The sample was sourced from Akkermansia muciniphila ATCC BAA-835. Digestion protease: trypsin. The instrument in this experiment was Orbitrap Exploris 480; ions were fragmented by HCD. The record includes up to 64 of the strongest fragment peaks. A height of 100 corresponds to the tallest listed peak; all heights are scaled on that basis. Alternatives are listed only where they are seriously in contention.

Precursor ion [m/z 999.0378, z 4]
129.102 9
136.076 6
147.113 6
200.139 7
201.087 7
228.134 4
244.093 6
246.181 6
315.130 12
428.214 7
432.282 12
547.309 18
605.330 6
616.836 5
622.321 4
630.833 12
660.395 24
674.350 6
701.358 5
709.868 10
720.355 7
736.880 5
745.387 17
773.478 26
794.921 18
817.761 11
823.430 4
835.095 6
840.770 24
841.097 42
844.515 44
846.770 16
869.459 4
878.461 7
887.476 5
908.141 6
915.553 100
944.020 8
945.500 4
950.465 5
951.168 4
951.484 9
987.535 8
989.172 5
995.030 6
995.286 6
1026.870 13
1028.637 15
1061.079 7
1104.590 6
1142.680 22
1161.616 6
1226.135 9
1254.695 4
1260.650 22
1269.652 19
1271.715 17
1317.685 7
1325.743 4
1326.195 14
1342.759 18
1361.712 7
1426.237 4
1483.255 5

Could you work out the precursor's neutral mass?
3992.122 Da. Working: subtract the proton mass 1.00728 from the m/z, then multiply by 4.

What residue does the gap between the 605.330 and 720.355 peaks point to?
Measured gap 115.025 versus residue mass 115.027: a match to aspartate (D).

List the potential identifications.
VDYKVDKNANISAAVGKLSFSNESIAENIAALIDSVVK
Reliability: very high, 99%

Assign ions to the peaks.
  147.113 y1
  246.181 y2
  432.282 y4
  547.309 y5
  660.395 y6
  773.478 y7
  844.515 y8
  915.553 y9
  1028.637 y10
  1142.680 y11
  1271.715 y12
  1342.759 y13
  605.330 b5
  720.355 b6
  1260.650 b11
  630.833 b11++
  674.350 b12++
  709.868 b13++
  745.387 b14++
  794.921 b15++
  823.430 b16++
  887.476 b17++
  944.020 b18++
  987.535 b19++
  1061.079 b20++
  1104.590 b21++
  1161.616 b22++
  1226.135 b23++
  817.761 b23+++
  1269.652 b24++
  846.770 b24+++
  1326.195 b25++
  1361.712 b26++
  908.141 b26+++
  1426.237 b27++
  951.168 b27+++
  1483.255 b28++
  989.172 b28+++
  1026.870 b29+++
  129.102 y1-H2O
  1254.695 y12-NH3
  1325.743 y13-NH3
  622.321 b11-NH3++
  701.358 b13-NH3++
  736.880 b14-NH3++
  1317.685 b25-NH3++
  200.139 internal NI-CO
  201.087 internal AE
  228.134 internal NI
  244.093 internal NE
  315.130 internal AEN
  428.214 internal IAEN
  136.076 imm(Y)

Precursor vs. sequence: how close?
The error is +2.9 ppm relative to the theoretical m/z of 999.0349.

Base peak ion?
The peak at m/z 915.553 comes from y9, that is, the last 9 residues (AALIDSVVK), charge 1+.

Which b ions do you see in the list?
b5, b6, b11, b12, b13, b14, b15, b16, b17, b18, b19, b20, b21, b22, b23, b24, b25, b26, b27, b28 and b29.

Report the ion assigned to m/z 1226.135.
For m/z 1226.135, the assignment is b23++: the first 23 residues (VDYKVDKNANISAAVGKLSFSNE), charge 2+.